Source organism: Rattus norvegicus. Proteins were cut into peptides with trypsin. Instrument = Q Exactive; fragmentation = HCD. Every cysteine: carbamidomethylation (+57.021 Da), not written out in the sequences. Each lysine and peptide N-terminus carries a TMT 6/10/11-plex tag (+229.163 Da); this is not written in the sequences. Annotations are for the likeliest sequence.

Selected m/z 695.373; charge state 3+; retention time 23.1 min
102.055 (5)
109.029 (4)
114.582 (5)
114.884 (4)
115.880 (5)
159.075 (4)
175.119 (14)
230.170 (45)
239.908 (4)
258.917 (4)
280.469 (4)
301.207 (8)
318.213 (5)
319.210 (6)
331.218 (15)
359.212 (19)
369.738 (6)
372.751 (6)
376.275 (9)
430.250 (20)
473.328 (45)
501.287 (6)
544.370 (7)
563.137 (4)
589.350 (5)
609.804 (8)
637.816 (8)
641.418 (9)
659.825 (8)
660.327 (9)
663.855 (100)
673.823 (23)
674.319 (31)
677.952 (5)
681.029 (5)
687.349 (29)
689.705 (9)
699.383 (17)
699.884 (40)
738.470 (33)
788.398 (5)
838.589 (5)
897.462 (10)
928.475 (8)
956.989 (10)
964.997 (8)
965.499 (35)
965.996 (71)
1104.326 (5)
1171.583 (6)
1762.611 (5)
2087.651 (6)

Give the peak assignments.
376.275 (y1 +K); 473.328 (y2 +P); 544.370 (y3 +A); 641.418 (y4 +P); 738.470 (y5 +P); 369.738 (y5 2+); 699.383 (y11 2+); 359.212 (b1 +E); 430.250 (b2 +A); 501.287 (b3 +A); 687.349 (b5 +AD); 788.398 (b6 +T); 673.823 (b11 2+); 331.218 (a1); 102.055 (Imm-E); 230.170 (cleaved tag); 674.319 (b11 2+ M+1)

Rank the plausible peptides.
EAAADTSGREEPPAPK (secure, 99%)

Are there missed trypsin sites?
Missed cleavages: 1; C-terminal to R9.

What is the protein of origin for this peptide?
Formin-like 1 (Fmnl1, A0A8I5ZYX6), residues 1012 to 1027.

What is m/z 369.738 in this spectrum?
At m/z 369.738 the ion is y5 2+, which denotes the last 5 residues (PPAPK), charge 2+.

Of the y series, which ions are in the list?
y1, y2, y3, y4, y5 and y11.